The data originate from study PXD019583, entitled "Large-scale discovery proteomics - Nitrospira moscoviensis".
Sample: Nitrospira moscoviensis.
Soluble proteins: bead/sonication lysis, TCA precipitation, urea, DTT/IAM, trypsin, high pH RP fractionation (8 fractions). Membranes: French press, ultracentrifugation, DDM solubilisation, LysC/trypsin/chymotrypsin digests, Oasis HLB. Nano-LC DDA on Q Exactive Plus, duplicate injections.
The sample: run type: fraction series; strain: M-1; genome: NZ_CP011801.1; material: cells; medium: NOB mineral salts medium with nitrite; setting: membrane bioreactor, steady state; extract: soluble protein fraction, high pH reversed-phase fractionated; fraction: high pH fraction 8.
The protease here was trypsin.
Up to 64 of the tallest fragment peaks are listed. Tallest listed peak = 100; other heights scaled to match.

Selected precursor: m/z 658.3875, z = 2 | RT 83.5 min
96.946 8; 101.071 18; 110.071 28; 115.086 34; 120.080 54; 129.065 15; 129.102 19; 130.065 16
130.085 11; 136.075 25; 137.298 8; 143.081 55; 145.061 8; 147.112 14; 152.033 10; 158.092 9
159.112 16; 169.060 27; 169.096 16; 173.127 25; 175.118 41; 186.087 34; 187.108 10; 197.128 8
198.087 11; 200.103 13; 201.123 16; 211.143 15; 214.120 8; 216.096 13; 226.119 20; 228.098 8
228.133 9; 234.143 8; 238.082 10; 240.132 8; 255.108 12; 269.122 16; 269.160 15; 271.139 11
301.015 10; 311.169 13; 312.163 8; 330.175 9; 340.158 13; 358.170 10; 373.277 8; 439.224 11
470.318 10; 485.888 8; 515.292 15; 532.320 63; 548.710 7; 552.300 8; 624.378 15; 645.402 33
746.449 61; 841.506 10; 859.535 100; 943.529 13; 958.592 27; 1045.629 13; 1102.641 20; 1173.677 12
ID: AAAGSVLTLPIFR
Posterior probability: 99%
Modifications: none
Formula: C61H102N16O16
Calculated mass: 1314.7660 Da
Precursor error: -4.2 ppm
Matched intensity: 58%
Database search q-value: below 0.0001
Protein match: Putative 23S rRNA methyltransferase RlmB (NITMOv2_3165, A0A0K2GFD9)
Location: 165-177
Species: Nitrospira moscoviensis
Measured neutral mass: 1314.760 Da
Residues whose order the peaks leave open: P10-F12
Peak labels:
96.946 8 = unknown; 101.071 18 = internal AG-CO; 110.071 28 = unknown; 115.086 34 = a2; 120.080 54 = Imm-F; 129.065 15 = internal AG; 129.102 19 = unknown; 130.065 16 = unknown
130.085 11 = unknown; 136.075 25 = unknown; 137.298 8 = unknown; 143.081 55 = b2; 145.061 8 = internal GS; 147.112 14 = unknown; 152.033 10 = unknown; 158.092 9 = y1-NH3
159.112 16 = unknown; 169.060 27 = unknown; 169.096 16 = unknown; 173.127 25 = unknown; 175.118 41 = y1; 186.087 34 = unknown; 187.108 10 = unknown; 197.128 8 = unknown
198.087 11 = internal AGS-H2O; 200.103 13 = internal AAG; 201.123 16 = unknown; 211.143 15 = internal LP; 214.120 8 = b3; 216.096 13 = internal AGS; 226.119 20 = unknown; 228.098 8 = unknown
228.133 9 = unknown; 234.143 8 = unknown; 238.082 10 = unknown; 240.132 8 = unknown; 255.108 12 = unknown; 269.122 16 = unknown; 269.160 15 = unknown; 271.139 11 = b4
301.015 10 = unknown; 311.169 13 = unknown; 312.163 8 = unknown; 330.175 9 = a5; 340.158 13 = b5-H2O; 358.170 10 = b5; 373.277 8 = unknown; 439.224 11 = b6-H2O
470.318 10 = unknown; 485.888 8 = unknown; 515.292 15 = y4-NH3; 532.320 63 = y4; 548.710 7 = unknown; 552.300 8 = b7-H2O; 624.378 15 = unknown; 645.402 33 = y5
746.449 61 = y6; 841.506 10 = unknown; 859.535 100 = y7; 943.529 13 = unknown; 958.592 27 = y8; 1045.629 13 = y9; 1102.641 20 = y10; 1173.677 12 = y11